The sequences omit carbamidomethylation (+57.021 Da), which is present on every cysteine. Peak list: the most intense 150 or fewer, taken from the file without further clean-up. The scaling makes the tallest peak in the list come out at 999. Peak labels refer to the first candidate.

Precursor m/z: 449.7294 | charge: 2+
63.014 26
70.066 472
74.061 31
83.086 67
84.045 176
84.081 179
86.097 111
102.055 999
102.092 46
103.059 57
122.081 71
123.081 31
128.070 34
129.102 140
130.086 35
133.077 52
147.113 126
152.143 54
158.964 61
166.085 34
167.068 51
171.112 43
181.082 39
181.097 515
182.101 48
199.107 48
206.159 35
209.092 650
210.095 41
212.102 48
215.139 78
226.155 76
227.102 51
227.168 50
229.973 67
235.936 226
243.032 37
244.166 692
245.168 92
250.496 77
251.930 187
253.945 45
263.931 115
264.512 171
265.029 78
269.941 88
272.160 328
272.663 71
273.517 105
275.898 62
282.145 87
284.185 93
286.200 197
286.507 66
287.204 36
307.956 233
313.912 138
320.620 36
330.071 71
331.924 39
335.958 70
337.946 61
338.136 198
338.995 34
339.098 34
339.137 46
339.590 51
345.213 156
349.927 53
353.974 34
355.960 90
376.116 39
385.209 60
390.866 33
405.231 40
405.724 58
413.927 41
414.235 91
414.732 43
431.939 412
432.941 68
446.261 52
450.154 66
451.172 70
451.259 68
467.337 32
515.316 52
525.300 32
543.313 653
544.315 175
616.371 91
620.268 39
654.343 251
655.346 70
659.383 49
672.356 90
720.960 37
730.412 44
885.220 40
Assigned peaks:
- y1, 147.113
- y2, 244.166
- y3, 345.213
- y4, 446.261
- y5, 543.313
- y5++, 272.160
- y6, 672.356
- y7++, 385.209
- b2, 227.102
- y1-H2O, 129.102
- y1-NH3, 130.086
- y2-H2O, 226.155
- y5-H2O, 525.300
- y6-H2O, 654.343
- b2-H2O, 209.092
- b3-H2O, 338.136
- a1, 102.055
- a2, 199.107
- imm(P), 70.066
- imm(T), 74.061
- imm(E-H2O), 84.045
- imm(K-NH3), 84.081
- a1 13C, 103.059
- b2-H2O 13C, 210.095
- y2 13C, 245.168
- y5++ 13C, 272.663
- b3-H2O 13C, 339.137
- y5 13C, 544.315
- y6-H2O 13C, 655.346
Call: EPEPTTPK (high)
Bond coverage: 7 of 7
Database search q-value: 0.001
Species: Mus musculus
Neutral mass: 897.444 Da
Residues the ladder does not order: none

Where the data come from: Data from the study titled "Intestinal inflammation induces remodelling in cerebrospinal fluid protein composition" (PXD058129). The sample was obtained from Mus musculus. Recorded for this sample: material: cerebrospinal fluid; extract: ENRICH-iST bead enrichment. The enzyme used for digestion was trypsin. Data were collected on Q Exactive.